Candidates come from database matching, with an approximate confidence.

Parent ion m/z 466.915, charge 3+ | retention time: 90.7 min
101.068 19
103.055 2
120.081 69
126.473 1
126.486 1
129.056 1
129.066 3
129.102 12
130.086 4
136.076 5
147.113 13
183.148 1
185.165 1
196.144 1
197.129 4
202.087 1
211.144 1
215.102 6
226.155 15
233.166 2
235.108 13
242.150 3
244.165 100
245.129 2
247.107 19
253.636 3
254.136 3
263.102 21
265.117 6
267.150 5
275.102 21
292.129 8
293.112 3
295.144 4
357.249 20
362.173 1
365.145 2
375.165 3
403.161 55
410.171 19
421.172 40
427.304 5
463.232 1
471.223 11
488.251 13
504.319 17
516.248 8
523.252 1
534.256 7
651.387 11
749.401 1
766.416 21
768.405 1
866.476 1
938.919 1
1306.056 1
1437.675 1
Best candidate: EYQIVDFFLPK
Certainty: confident
Other contenders: nothing close
PTMs: none; Elemental formula: C69H99N13O18; Monoisotopic mass: 1397.7231 Da; Bonds covered: 9 of 10; Protein: Small ribosomal subunit protein uS5 (SMACR_07419, A0A8S8ZMB3); Protein's organism: Sordaria macrospora; Neutral mass: 1397.723 Da; Order taken from the database: E1-Y2
Assigned peaks: 120.081: immonium F | 129.102: y1-H2O | 130.086: y1-NH3 | 136.076: immonium Y | 147.113: y1 | 183.148: int LP-CO | 211.144: int LP | 215.102: int VD | 226.155: y2-H2O | 235.108: int DF-CO | 242.150: int QI | 244.165: y2 | 263.102: int DF | 265.117: a2 | 267.150: int FF-CO | 275.102: b2-H2O | 292.129: int YQ | 293.112: b2 | 295.144: int FF | 357.249: y3 | 362.173: int VDF | 403.161: b3-H2O | 410.171: int DFF | 421.172: b3 | 504.319: y4 | 516.248: b4-H2O | 523.252: int DFFL | 534.256: b4 | 651.387: y5 | 766.416: y6

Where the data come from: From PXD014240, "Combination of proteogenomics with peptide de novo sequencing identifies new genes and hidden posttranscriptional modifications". organism=Sordaria macrospora. The sample: strain: R19027 (wild type); genotype: wild type; genome: PRJNA391581; material: mycelium; time: 7 days; medium: BMM liquid medium; method: trypsin digestion, pH 8. For digestion, trypsin was used.